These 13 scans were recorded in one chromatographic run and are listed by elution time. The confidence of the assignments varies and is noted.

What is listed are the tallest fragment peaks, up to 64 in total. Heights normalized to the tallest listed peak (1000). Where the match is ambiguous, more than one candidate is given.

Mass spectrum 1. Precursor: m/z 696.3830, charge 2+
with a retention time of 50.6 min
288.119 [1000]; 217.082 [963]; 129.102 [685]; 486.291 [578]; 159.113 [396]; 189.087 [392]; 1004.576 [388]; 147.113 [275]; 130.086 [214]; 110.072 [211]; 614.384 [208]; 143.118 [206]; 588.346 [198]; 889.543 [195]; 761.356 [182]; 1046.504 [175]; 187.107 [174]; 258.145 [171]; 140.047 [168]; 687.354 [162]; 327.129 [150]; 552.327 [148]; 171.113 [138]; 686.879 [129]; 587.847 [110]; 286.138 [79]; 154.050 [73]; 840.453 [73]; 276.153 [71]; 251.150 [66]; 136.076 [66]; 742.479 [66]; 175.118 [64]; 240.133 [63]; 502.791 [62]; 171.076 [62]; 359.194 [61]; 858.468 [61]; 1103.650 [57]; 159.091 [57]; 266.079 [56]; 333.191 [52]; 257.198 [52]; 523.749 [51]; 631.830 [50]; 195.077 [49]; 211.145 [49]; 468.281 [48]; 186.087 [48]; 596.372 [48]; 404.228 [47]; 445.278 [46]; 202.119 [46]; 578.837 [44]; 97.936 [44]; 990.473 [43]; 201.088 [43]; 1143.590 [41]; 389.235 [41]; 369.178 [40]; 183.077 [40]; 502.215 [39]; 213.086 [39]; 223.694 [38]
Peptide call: SEAVDFKKPLEK via the M+1 peak (prob. 0.99)
Explained intensity: 70% | Source protein: BRO1 domain-containing protein (NEMVEDRAFT_v1g181204, A7RRP2) | Location: 12-23 | Neutral mass: 1390.751 Da (M+1 peak)
Marked peaks:
m/z 129.102: y1-H2O
m/z 130.086: y1-NH3
m/z 143.118: int. AV-CO
m/z 147.113: y1
m/z 171.113: int. AV
m/z 183.077: int. EA-H2O
m/z 189.087: a2
m/z 201.088: int. EA
m/z 211.145: int. PL
m/z 217.082: b2
m/z 257.198: int. KK
m/z 258.145: y2-H2O
m/z 276.153: y2
m/z 286.138: int. AVD
m/z 288.119: b3
m/z 369.178: b4-H2O
m/z 389.235: y3
m/z 445.278: y7++
m/z 468.281: y4-H2O
m/z 486.291: y4
m/z 502.215: b5
m/z 502.791: y8++
m/z 552.327: y9++
m/z 578.837: y10-H2O++
m/z 587.847: y10++
m/z 588.346: y10++ isotope
m/z 596.372: y5-H2O
m/z 614.384: y5
m/z 686.879: precursor-H2O++
m/z 742.479: y6
m/z 889.543: y7
m/z 1004.576: y8
m/z 1103.650: y9

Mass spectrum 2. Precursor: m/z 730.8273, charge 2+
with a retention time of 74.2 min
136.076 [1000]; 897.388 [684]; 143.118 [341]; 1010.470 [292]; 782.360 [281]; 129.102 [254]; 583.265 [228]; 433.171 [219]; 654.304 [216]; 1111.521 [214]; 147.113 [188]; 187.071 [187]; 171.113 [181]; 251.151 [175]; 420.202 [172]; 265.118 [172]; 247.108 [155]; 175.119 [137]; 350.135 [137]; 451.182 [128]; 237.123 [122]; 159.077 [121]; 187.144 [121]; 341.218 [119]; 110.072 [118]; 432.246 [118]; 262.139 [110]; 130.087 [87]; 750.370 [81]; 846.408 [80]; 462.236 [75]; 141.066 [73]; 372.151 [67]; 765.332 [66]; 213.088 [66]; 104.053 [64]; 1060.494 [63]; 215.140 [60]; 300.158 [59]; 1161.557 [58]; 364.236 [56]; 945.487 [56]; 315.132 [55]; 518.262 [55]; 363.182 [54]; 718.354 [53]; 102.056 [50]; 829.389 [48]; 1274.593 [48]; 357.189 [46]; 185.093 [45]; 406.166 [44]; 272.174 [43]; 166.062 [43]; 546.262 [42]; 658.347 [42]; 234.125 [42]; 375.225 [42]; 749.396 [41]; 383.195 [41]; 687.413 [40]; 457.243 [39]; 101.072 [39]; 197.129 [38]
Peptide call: GEYTIDQAYGGMR (prob. 0.99)
Explained intensity: 62% | Source protein: Citrate synthase (NEMVEDRAFT_v1g82156, A7RI62) | Location: 30-42 | Neutral mass: 1459.640 Da
Marked peaks:
m/z 101.072: imm(Q)
m/z 102.056: imm(E)
m/z 104.053: imm(M)
m/z 136.076: imm(Y)
m/z 159.077: a2
m/z 175.119: y1
m/z 187.071: b2
m/z 187.144: int. TI-CO
m/z 197.129: int. TI-H2O
m/z 215.140: int. TI
m/z 237.123: int. YT-CO
m/z 247.108: int. YT-H2O
m/z 265.118: int. YT
m/z 315.132: int. DQA
m/z 350.135: b3
m/z 363.182: y3
m/z 420.202: y4
m/z 433.171: b4-H2O
m/z 451.182: b4
m/z 546.262: b5-H2O
m/z 583.265: y5
m/z 654.304: y6
m/z 765.332: y7-NH3
m/z 782.360: y7
m/z 897.388: y8
m/z 1010.470: y9
m/z 1111.521: y10
m/z 1274.593: y11

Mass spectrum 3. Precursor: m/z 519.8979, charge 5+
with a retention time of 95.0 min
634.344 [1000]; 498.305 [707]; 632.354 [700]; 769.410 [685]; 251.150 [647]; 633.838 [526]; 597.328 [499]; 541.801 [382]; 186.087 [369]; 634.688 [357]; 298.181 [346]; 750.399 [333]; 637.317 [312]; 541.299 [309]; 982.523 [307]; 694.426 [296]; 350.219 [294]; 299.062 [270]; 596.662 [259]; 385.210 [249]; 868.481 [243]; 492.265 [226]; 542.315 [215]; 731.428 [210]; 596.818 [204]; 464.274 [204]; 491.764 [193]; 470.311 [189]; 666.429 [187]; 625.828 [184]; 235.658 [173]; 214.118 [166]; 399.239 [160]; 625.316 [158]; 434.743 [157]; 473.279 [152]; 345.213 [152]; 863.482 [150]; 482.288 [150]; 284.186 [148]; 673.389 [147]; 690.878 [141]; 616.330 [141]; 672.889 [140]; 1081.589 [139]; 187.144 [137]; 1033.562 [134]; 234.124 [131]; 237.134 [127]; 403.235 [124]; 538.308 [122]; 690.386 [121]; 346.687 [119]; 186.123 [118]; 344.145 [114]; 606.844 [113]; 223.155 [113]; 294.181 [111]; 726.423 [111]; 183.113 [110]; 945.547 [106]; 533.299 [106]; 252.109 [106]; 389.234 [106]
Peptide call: LREVPVLSTLFRSEVHVVSTPTK via the M+1 peak (prob. 0.90)
Explained intensity: 32% | Source protein: Vitellogenin (NEMVEDRAFT_v1g205229, A7S177) | Location: 1092-1114 | Neutral mass: 2594.453 Da (M+1 peak)
Marked peaks:
m/z 298.181: b5++
m/z 345.213: y3
m/z 385.210: int. VSTP
m/z 399.239: b3
m/z 434.743: y8++
m/z 470.311: a4
m/z 498.305: b4
m/z 533.299: y5
m/z 596.662: y16+++
m/z 632.354: y6
m/z 634.344: y17+++
m/z 666.429: a6
m/z 694.426: b6
m/z 731.428: y7
m/z 868.481: y8

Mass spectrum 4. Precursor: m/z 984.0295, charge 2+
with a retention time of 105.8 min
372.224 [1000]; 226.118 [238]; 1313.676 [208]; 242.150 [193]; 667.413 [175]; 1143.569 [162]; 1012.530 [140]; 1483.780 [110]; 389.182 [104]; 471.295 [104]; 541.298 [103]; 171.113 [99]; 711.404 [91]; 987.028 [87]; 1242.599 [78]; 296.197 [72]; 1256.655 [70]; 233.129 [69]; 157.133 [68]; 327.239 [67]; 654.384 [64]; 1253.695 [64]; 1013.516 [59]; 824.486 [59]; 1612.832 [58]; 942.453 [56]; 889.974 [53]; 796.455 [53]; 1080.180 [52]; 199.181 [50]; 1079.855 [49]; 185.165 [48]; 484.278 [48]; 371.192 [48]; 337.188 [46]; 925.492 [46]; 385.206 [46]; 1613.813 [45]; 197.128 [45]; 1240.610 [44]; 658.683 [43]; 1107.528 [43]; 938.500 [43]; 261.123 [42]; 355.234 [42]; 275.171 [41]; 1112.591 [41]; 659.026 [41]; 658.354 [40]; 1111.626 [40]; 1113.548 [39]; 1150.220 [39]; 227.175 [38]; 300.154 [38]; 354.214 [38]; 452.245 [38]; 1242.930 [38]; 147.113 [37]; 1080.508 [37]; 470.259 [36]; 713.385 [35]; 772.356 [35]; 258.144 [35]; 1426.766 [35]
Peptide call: KDN(+0.98)ELIAAAQGVLNGTVPR (prob. 0.20) / EARSPATELISHIISSQK (prob. 0.10) / KDNELIAAAQGVLN(+0.98)GTVPR (prob. 0.10) / KDNELIAAAQGVLNGTVPR via the M+1 peak (prob. 0.05)
Neutral mass: 1966.044 Da
Marked peaks, taking the likeliest candidate:
m/z 226.118: b2-H2O
m/z 354.214: y3-NH3
m/z 796.455: y16-NH3++
m/z 1111.626: y11
m/z 1253.695: y13

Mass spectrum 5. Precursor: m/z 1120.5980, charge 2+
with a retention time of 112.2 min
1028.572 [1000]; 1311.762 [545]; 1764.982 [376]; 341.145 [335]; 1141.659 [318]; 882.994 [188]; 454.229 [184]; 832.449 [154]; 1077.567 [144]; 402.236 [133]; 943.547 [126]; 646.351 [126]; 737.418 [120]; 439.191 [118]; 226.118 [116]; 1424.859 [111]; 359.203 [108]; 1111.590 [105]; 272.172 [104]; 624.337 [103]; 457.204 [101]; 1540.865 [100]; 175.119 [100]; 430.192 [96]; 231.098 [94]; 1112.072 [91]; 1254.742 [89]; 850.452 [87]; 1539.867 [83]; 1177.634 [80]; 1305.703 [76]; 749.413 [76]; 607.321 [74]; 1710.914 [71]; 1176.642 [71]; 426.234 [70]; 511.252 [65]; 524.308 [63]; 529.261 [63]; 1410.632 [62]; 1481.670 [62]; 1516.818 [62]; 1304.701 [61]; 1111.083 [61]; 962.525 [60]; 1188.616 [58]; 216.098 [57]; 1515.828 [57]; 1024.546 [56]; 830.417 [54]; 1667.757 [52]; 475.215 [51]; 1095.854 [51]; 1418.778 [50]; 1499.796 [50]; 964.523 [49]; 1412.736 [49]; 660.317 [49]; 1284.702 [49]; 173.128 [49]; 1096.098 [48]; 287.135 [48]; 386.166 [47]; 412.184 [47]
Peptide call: TEAQVANLQFLHTYVTYLK via the M+1 peak (prob. 0.85)
Explained intensity: 10% | Source protein: Signal recognition particle subunit SRP68 (NEMVEDRAFT_v1g131967, A7SU98) | Location: 311-329 | Neutral mass: 2239.181 Da (M+1 peak)
Marked peaks:
m/z 231.098: b2
m/z 412.184: b4-H2O
m/z 430.192: b4
m/z 511.252: b5-H2O
m/z 524.308: y4
m/z 529.261: b5
m/z 1024.546: y8
m/z 1111.083: precursor-H2O++
m/z 1111.590: precursor-NH3++
m/z 1284.702: y10
m/z 1710.914: y14

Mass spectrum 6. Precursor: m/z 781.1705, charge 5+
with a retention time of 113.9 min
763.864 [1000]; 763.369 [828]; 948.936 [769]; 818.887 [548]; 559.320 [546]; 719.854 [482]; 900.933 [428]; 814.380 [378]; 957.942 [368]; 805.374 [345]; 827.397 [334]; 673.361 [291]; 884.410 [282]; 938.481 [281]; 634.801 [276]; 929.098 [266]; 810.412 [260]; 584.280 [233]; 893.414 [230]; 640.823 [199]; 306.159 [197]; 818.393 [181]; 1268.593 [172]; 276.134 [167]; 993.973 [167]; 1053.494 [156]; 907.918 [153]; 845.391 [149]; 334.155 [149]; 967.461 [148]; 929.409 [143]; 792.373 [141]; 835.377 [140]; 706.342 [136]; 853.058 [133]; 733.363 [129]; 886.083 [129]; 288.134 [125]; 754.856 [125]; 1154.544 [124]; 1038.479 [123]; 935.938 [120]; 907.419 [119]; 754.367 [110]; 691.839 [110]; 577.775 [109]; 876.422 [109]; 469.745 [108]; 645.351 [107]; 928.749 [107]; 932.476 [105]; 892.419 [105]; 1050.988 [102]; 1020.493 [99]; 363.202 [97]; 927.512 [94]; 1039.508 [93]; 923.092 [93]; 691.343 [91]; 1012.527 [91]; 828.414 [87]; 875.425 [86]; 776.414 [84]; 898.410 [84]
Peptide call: DIANRYPHAELMDTWTWFQSGINTDGAHNPVTSR via the M+1 peak (prob. 0.99)
Explained intensity: 80% | Source protein: Creatinase (NEMVEDRAFT_v1g166808, A7S5W0) | Location: 181-214 | Neutral mass: 3900.816 Da (M+1 peak)
Marked peaks:
m/z 276.134: int. FQ
m/z 288.134: int. TW
m/z 306.159: int. WF-CO
m/z 334.155: int. WF
m/z 363.202: y3
m/z 469.745: y9++
m/z 559.320: y5
m/z 577.775: y11++
m/z 584.280: b10++
m/z 634.801: y12++
m/z 640.823: b11++
m/z 673.361: y6
m/z 691.343: y13++
m/z 691.839: y13++ isotope
m/z 706.342: b12++
m/z 719.854: y14++
m/z 733.363: b6
m/z 754.367: y15-H2O++
m/z 754.856: b13-H2O++
m/z 763.369: y15++
m/z 763.864: b13++
m/z 792.373: y21+++
m/z 805.374: b14-H2O++
m/z 810.412: y7
m/z 814.380: b14++
m/z 818.393: y16-H2O++
m/z 818.887: y16-NH3++
m/z 827.397: y16++
m/z 892.419: y17-NH3++
m/z 898.410: b15-H2O++
m/z 900.933: y17++
m/z 907.419: b15++
m/z 907.918: b15++ isotope
m/z 938.481: y9
m/z 948.936: b16-H2O++
m/z 957.942: b16++
m/z 967.461: b8
m/z 993.973: y18++
m/z 1020.493: b9-H2O
m/z 1050.988: b17++
m/z 1053.494: y10
m/z 1154.544: y11
m/z 1268.593: y12

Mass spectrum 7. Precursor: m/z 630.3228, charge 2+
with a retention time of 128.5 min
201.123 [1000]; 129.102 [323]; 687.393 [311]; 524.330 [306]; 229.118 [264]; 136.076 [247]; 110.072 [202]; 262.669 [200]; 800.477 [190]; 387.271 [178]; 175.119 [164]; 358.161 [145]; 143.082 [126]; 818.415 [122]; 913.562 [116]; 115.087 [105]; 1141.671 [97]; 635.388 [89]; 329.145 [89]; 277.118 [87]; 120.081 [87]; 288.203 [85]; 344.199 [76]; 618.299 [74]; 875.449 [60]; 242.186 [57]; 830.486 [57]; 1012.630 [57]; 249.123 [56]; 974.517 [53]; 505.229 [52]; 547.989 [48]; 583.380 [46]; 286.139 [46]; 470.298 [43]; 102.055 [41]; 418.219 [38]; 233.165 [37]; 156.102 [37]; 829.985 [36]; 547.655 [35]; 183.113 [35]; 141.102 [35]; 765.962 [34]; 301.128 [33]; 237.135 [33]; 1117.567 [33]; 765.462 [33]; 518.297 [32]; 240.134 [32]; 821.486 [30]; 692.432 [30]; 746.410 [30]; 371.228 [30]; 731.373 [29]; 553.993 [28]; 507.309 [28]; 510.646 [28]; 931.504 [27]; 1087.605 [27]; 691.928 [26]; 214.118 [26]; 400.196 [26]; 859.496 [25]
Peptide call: (+43.01)-VADISLAEWGR (prob. 0.40)
Neutral mass: 1258.631 Da
Marked peaks:
m/z 102.055: imm(E)
m/z 115.087: a1
m/z 143.082: b1
m/z 175.119: y1
m/z 214.118: b2
m/z 329.145: b3
m/z 418.219: y3
m/z 618.299: y5
m/z 818.415: y7
m/z 931.504: y8
m/z 1117.567: y10

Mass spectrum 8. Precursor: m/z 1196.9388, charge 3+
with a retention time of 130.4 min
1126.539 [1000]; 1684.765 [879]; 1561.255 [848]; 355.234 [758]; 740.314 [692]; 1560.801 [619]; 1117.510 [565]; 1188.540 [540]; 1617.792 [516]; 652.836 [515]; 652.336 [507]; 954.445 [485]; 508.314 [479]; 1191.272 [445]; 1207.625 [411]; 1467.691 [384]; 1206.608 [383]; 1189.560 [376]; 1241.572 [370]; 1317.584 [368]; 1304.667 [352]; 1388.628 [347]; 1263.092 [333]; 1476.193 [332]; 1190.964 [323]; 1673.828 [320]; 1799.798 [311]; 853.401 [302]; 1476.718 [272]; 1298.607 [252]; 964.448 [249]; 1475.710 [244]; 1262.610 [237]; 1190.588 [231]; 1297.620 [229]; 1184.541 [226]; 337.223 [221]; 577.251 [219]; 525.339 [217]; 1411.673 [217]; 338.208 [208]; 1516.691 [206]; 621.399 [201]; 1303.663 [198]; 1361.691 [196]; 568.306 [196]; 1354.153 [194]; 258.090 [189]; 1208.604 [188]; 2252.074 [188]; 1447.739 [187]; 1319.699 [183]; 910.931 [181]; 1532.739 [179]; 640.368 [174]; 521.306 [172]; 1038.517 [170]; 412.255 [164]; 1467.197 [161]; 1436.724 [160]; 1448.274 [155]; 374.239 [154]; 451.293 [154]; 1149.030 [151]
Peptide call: QILLGIQ(+0.98)DLLNDPNIKDPAQAEAYTIYC(+57.02)QNR (prob. 0.85)
Explained intensity: 59% | Source protein: UBC core domain-containing protein (NEMVEDRAFT_v1g159579, A7RJU1) | Location: 111-141 | Neutral mass: 3587.795 Da
Marked peaks:
m/z 337.223: b3-H2O
m/z 338.208: b3-NH3
m/z 355.234: b3
m/z 451.293: b4-NH3
m/z 508.314: b5-NH3
m/z 525.339: b5
m/z 568.306: int. PNIKD
m/z 577.251: y4
m/z 621.399: b6-NH3
m/z 740.314: y5
m/z 853.401: y6
m/z 954.445: y7
m/z 964.448: y16++
m/z 1117.510: y8
m/z 1126.539: y19++
m/z 1188.540: y9
m/z 1191.272: precursor-NH3+++
m/z 1297.620: y22++
m/z 1317.584: y10
m/z 1354.153: y23++
m/z 1388.628: y11
m/z 1411.673: y24++
m/z 1467.197: y25-H2O++
m/z 1467.691: y25-NH3++
m/z 1476.193: y25++
m/z 1516.691: y12
m/z 1532.739: y26++
m/z 1561.255: y27++
m/z 1617.792: y28++
m/z 1684.765: y14
m/z 1799.798: y15
m/z 2252.074: y19

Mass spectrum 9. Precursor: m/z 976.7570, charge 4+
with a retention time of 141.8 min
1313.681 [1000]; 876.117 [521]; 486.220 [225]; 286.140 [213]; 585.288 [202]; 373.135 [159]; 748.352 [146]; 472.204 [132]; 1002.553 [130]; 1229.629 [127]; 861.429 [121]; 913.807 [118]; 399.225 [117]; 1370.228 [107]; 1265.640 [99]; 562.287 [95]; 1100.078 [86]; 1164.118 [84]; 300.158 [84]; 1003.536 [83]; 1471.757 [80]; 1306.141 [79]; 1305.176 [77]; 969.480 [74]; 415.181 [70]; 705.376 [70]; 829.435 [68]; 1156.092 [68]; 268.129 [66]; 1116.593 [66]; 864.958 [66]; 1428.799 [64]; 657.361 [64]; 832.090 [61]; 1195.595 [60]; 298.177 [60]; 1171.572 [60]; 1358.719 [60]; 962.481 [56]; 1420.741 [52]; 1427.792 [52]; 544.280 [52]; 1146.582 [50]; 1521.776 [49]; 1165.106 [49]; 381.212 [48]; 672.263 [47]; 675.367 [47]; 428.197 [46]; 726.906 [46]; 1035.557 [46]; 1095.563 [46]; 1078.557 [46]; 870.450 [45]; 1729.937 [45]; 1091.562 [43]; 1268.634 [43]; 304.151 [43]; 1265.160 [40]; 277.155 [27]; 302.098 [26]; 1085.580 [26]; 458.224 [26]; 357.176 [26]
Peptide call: DAIDAVYLTTTLPAMQEDLLAALDNKNPSIKEETAK via the M+1 peak (prob. 0.99)
Explained intensity: 74% | Source protein: TOG domain-containing protein (NEMVEDRAFT_v1g183698, A7RZB8) | Location: 384-419 | Neutral mass: 3902.999 Da (M+1 peak)
Marked peaks:
m/z 277.155: int. YL
m/z 286.140: int. DAV
m/z 298.177: int. PSI
m/z 300.158: b3
m/z 304.151: int. TTT
m/z 373.135: int. QED
m/z 399.225: int. IDAV
m/z 415.181: b4
m/z 428.197: int. PAMQ
m/z 458.224: a5
m/z 486.220: b5
m/z 585.288: b6
m/z 672.263: int. PAMQED
m/z 705.376: y6
m/z 748.352: b7
m/z 829.435: y15++
m/z 861.429: b8
m/z 864.958: y16++
m/z 876.117: y24+++
m/z 913.807: y25+++
m/z 962.481: b9
m/z 1002.553: y9
m/z 1035.557: y19++
m/z 1091.562: y20-NH3++
m/z 1100.078: y20++
m/z 1116.593: y10
m/z 1146.582: b11-H2O
m/z 1164.118: y21++
m/z 1195.595: b33+++
m/z 1229.629: y22++
m/z 1265.160: y23++
m/z 1305.176: y24-NH3++
m/z 1313.681: y24++
m/z 1358.719: y12
m/z 1370.228: y25++
m/z 1420.741: y26++
m/z 1521.776: y28++

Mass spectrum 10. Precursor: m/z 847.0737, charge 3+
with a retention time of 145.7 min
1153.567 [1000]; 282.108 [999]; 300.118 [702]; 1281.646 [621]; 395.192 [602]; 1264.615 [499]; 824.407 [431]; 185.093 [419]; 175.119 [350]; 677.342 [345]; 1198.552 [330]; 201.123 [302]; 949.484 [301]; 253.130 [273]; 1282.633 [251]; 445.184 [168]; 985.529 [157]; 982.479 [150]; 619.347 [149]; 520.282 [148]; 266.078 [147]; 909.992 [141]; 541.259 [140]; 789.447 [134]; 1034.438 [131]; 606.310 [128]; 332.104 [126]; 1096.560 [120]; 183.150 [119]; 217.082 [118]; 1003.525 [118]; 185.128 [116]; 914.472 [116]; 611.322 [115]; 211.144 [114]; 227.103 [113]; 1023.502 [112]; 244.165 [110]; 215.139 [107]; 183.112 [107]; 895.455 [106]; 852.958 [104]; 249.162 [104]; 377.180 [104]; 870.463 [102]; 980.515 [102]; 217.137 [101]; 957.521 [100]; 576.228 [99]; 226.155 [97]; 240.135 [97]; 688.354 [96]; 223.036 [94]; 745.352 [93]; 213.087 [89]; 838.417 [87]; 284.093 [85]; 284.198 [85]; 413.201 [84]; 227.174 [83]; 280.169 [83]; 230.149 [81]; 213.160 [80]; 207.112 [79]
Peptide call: C(+57.02)NGLMPIWGPLVSESAFASC(+57.02)LAR via the M+3 peak (prob. 0.90)
Explained intensity: 17% | Source protein: E3 ubiquitin-protein ligase UBR4 (NEMVEDRAFT_v1g183554, A7RYW5) | Location: 1933-1955 | Neutral mass: 2538.199 Da (M+3 peak)
Marked peaks:
m/z 175.119: y1
m/z 332.104: b3
m/z 445.184: b4
m/z 576.228: b5
m/z 606.310: y5
m/z 677.342: y6
m/z 824.407: y7
m/z 895.455: y8
m/z 982.479: y9
m/z 1198.552: y11

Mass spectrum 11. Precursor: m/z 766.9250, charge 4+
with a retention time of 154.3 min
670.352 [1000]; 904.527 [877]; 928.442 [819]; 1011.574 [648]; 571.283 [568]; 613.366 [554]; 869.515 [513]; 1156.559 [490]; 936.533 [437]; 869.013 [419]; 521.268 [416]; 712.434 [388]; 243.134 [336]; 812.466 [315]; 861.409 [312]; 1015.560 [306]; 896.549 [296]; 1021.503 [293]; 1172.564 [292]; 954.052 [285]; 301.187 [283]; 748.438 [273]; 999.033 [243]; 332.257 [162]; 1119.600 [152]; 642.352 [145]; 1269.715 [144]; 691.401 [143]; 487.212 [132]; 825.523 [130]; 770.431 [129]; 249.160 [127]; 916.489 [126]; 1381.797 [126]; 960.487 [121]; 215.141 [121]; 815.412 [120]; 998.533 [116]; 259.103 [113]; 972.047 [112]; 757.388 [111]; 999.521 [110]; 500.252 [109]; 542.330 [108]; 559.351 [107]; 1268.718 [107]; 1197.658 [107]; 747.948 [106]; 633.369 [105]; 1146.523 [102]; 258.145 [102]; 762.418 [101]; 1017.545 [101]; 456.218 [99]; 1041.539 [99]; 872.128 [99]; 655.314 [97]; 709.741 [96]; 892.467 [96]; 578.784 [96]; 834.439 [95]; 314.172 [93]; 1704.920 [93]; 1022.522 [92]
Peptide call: DRLDAVSGNLDVALEILEDKALVALQGPK via the M+2 peak (prob. 0.99)
Explained intensity: 69% | Source protein: Aminomethyltransferase (NEMVEDRAFT_v1g137645, A7SY95) | Location: 125-153 | Neutral mass: 3063.671 Da (M+2 peak)
Marked peaks:
m/z 215.141: int. LE-CO
m/z 243.134: int. LE
m/z 258.145: int. AVS
m/z 259.103: int. SGN
m/z 301.187: y3
m/z 314.172: int. ALE
m/z 456.218: b9-NH3++
m/z 500.252: b4
m/z 521.268: b10++
m/z 542.330: y5
m/z 571.283: b5
m/z 578.784: b11++
m/z 613.366: y6
m/z 642.352: a6
m/z 655.314: b13-NH3++
m/z 670.352: b6
m/z 691.401: y13++
m/z 712.434: y7
m/z 747.948: y14++
m/z 757.388: b7
m/z 812.466: y15++
m/z 825.523: y8
m/z 869.013: y16++
m/z 869.515: y16++ isotope
m/z 896.549: y9
m/z 904.527: y17++
m/z 928.442: b9
m/z 954.052: y18++
m/z 1011.574: y19++
m/z 1041.539: b10
m/z 1119.600: b21++
m/z 1156.559: b11
m/z 1268.718: y12
m/z 1269.715: y12 isotope
m/z 1381.797: y13

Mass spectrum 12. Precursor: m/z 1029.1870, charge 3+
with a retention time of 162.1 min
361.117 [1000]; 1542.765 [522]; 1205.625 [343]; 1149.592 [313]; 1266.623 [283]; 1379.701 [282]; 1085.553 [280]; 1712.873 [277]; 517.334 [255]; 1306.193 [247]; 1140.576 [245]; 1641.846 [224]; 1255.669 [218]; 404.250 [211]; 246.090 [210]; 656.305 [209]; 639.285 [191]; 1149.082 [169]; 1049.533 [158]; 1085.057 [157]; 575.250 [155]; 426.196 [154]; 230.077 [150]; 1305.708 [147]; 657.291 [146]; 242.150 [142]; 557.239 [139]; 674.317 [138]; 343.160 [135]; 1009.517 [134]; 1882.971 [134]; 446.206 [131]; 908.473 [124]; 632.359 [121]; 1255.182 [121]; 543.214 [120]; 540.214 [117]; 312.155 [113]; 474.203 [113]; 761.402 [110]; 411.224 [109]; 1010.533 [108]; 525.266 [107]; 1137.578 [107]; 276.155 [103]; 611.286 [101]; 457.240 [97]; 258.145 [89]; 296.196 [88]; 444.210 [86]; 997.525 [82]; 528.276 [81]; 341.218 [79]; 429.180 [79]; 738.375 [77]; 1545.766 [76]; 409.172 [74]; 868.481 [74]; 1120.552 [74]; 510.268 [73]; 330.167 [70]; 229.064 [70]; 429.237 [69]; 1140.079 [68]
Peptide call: MNDLTVIQASQGLAVYLEQTFEDIKEK via the M+2 peak (prob. 0.85) / MNDLTVIQ(+0.98)ASQGLAVYLEQTFEDIKEK via the M+1 peak (prob. 0.10)
Deamidation and a 13C precursor both add about 1 Da.
Explained intensity: 76% | Source protein: Phosphoglucomutase-2 (NEMVEDRAFT_v1g163252, A7RVP4) | Location: 75-101 | Neutral mass: 3084.539 Da (M+2 peak)
Marked peaks, taking the likeliest candidate:
m/z 229.064: b2-NH3
m/z 230.077: int. ND
m/z 242.150: int. IQ
m/z 246.090: b2
m/z 258.145: y2-H2O
m/z 276.155: y2
m/z 312.155: int. DLT-H2O
m/z 330.167: int. DLT
m/z 341.218: int. VIQ
m/z 343.160: int. NDL
m/z 361.117: b3
m/z 404.250: y3
m/z 429.237: int. DLTV
m/z 444.210: int. NDLT
m/z 446.206: a4
m/z 474.203: b4
m/z 517.334: y4
m/z 557.239: b5-H2O
m/z 575.250: b5
m/z 632.359: y5
m/z 656.305: b6-H2O
m/z 657.291: b6-NH3
m/z 674.317: b6
m/z 761.402: y6
m/z 908.473: y7
m/z 1009.517: y8
m/z 1049.533: y18++
m/z 1085.057: y19++
m/z 1085.553: y19++ isotope
m/z 1120.552: y9-NH3
m/z 1137.578: y9
m/z 1140.079: y20-H2O++
m/z 1140.576: y20-NH3++
m/z 1149.082: y20++
m/z 1149.592: y20++ isotope
m/z 1205.625: y21++
m/z 1266.623: y10
m/z 1379.701: y11
m/z 1542.765: y12
m/z 1641.846: y13
m/z 1712.873: y14
m/z 1882.971: y16

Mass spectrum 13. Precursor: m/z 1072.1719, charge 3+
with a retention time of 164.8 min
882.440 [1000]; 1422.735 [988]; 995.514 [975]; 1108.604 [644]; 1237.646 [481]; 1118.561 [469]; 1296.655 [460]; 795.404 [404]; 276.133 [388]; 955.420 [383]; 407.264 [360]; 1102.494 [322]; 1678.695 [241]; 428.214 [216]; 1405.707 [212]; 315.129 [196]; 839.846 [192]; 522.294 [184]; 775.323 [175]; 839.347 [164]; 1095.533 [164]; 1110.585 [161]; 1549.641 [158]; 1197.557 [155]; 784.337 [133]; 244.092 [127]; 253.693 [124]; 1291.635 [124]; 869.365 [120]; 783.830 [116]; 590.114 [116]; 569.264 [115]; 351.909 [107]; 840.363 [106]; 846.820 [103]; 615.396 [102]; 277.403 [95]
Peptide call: FQQDDAHIFC(+57.02)TADQIGQEIISC(+57.02)LDFLK via the M+2 peak (prob. 0.95)
Explained intensity: 72% | Source protein: threonine--tRNA ligase (NEMVEDRAFT_v1g219591, A7SYN6) | Location: 294-320 | Neutral mass: 3213.494 Da (M+2 peak)
Marked peaks:
m/z 244.092: int. QD
m/z 276.133: b2
m/z 315.129: int. ADQ
m/z 407.264: y3
m/z 428.214: int. ADQI
m/z 522.294: y4
m/z 775.323: b13++
m/z 795.404: y6
m/z 839.347: b14++
m/z 839.846: b14++ isotope
m/z 882.440: y7
m/z 955.420: b8
m/z 995.514: y8
m/z 1102.494: b9
m/z 1108.604: y9
m/z 1237.646: y10
m/z 1405.707: y12-NH3
m/z 1422.735: y12
m/z 1549.641: b13

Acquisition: The sample was sourced from Nematostella vectensis. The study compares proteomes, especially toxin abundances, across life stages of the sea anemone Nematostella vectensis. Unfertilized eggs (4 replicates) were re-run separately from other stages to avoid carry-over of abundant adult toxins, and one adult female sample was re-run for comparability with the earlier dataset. Proteins were digested with trypsin. Which instrument and fragmentation? Q Exactive and HCD.